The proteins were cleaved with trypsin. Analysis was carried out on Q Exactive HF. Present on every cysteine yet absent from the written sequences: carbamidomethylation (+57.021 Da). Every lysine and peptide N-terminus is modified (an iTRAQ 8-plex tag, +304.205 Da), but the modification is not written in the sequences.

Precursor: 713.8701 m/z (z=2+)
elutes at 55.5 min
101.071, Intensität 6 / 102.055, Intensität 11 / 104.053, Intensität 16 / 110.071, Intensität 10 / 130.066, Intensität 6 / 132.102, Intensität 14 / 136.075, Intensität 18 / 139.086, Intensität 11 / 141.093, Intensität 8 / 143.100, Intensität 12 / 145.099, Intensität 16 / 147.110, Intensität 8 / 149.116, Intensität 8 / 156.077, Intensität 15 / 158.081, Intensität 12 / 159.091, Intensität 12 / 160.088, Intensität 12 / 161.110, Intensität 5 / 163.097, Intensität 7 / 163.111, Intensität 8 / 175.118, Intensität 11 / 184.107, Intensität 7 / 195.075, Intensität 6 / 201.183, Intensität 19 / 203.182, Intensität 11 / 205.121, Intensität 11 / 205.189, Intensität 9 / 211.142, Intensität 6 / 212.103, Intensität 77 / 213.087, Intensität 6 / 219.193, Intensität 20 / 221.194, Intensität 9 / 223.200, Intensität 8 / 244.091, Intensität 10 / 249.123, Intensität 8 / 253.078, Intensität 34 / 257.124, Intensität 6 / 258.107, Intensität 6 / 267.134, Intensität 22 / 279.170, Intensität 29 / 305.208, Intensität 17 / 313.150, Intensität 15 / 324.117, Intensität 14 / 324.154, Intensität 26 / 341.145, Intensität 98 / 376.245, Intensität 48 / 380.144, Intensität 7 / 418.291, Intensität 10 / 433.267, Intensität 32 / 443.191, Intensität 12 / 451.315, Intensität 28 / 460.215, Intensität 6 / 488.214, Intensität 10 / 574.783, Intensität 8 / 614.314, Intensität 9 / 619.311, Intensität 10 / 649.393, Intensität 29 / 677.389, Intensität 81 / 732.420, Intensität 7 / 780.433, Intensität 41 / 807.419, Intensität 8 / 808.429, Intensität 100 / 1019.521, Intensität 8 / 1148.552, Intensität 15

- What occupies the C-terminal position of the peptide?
  L/I = leucine or isoleucine.

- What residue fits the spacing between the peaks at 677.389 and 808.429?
  Subtraction gives 131.040, which matches the residue mass of methionine (M) (131.040).

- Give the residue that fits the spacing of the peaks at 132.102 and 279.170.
  The gap comes to 147.068. The residue that fits is phenylalanine (F), residue mass 147.068.

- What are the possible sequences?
  AGPFMPNEFL
Reliability: 99%
Could also be: none

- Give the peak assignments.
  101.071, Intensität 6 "n/a" / 102.055, Intensität 11 "immonium E" / 104.053, Intensität 16 "immonium M" / 110.071, Intensität 10 "n/a" / 130.066, Intensität 6 "n/a" / 132.102, Intensität 14 "y1" / 136.075, Intensität 18 "n/a" / 139.086, Intensität 11 "n/a" / 141.093, Intensität 8 "n/a" / 143.100, Intensität 12 "n/a" / 145.099, Intensität 16 "n/a" / 147.110, Intensität 8 "n/a" / 149.116, Intensität 8 "n/a" / 156.077, Intensität 15 "n/a" / 158.081, Intensität 12 "n/a" / 159.091, Intensität 12 "n/a" / 160.088, Intensität 12 "n/a" / 161.110, Intensität 5 "n/a" / 163.097, Intensität 7 "n/a" / 163.111, Intensität 8 "n/a" / 175.118, Intensität 11 "n/a" / 184.107, Intensität 7 "n/a" / 195.075, Intensität 6 "n/a" / 201.183, Intensität 19 "n/a" / 203.182, Intensität 11 "n/a" / 205.121, Intensität 11 "n/a" / 205.189, Intensität 9 "n/a" / 211.142, Intensität 6 "n/a" / 212.103, Intensität 77 "n/a" / 213.087, Intensität 6 "n/a" / 219.193, Intensität 20 "n/a" / 221.194, Intensität 9 "n/a" / 223.200, Intensität 8 "n/a" / 244.091, Intensität 10 "n/a" / 249.123, Intensität 8 "n/a" / 253.078, Intensität 34 "n/a" / 257.124, Intensität 6 "n/a" / 258.107, Intensität 6 "n/a" / 267.134, Intensität 22 "n/a" / 279.170, Intensität 29 "y2" / 305.208, Intensität 17 "n/a" / 313.150, Intensität 15 "n/a" / 324.117, Intensität 14 "n/a" / 324.154, Intensität 26 "n/a" / 341.145, Intensität 98 "PNE internal" / 376.245, Intensität 48 "b1" / 380.144, Intensität 7 "n/a" / 418.291, Intensität 10 "n/a" / 433.267, Intensität 32 "b2" / 443.191, Intensität 12 "n/a" / 451.315, Intensität 28 "n/a" / 460.215, Intensität 6 "n/a" / 488.214, Intensität 10 "PNEF internal" / 574.783, Intensität 8 "n/a" / 614.314, Intensität 9 "n/a" / 619.311, Intensität 10 "y5" / 649.393, Intensität 29 "a4" / 677.389, Intensität 81 "b4" / 732.420, Intensität 7 "n/a" / 780.433, Intensität 41 "a5" / 807.419, Intensität 8 "n/a" / 808.429, Intensität 100 "b5" / 1019.521, Intensität 8 "b7" / 1148.552, Intensität 15 "b8"